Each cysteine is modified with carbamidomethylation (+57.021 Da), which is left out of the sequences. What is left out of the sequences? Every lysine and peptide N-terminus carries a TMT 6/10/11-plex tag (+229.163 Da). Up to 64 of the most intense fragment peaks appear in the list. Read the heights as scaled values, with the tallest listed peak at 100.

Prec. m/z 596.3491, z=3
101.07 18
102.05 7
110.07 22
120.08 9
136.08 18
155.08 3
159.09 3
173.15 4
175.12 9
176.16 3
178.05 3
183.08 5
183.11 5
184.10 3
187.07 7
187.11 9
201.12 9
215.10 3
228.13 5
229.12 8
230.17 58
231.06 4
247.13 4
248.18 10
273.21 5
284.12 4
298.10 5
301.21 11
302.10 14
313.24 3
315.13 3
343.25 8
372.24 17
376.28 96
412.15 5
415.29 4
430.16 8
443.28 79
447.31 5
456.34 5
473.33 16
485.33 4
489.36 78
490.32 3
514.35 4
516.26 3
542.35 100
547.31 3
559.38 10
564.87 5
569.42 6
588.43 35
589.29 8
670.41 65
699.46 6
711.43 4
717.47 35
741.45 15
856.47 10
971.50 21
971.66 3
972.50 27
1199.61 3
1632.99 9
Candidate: AAAVQADDVEVLK (0.99)
PTMs: only the fixed ones; Elemental formula: C73[13C]8H137N17[15N]2O25; Calculated monoisotopic mass: 1786.0242 Da; Share of listed intensity explained: 76%; Bonds covered: 12 of 12; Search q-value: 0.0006; From protein: Integrator complex subunit 1 (INTS1, Q8N201); Protein positions: 683-695; Residues whose order the peaks leave open: none
Fragment assignments:
ion	m/z
imm(Q)	101.07
imm(E)	102.05
internal AD	187.07
internal DV-CO	187.11
internal VE-CO	201.12
internal DV	215.10
internal VQ	228.13
internal VE	229.12
cleaved tag	230.17
internal DD	231.06
a1+	273.21
b1+	301.21
internal ADD	302.10
internal QAD	315.13
b2+	372.24
y1+	376.28
a3+	415.29
internal QADD	430.16
b3+	443.28
y2+	489.36
a4+	514.35
b4+	542.35
y3+	588.43
b5+	670.41
y4-H2O+	699.46
y4+	717.47
b6+	741.45
b7+	856.47
b8+	971.50
b10+	1199.61

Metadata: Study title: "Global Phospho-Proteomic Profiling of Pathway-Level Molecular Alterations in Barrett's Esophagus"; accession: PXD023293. The material is from Homo sapiens. Proteolysis was carried out with trypsin. The data come from Q Exactive HF-X. Processing: isotope clusters collapsed and converted to charge 1; other peaks left as measured.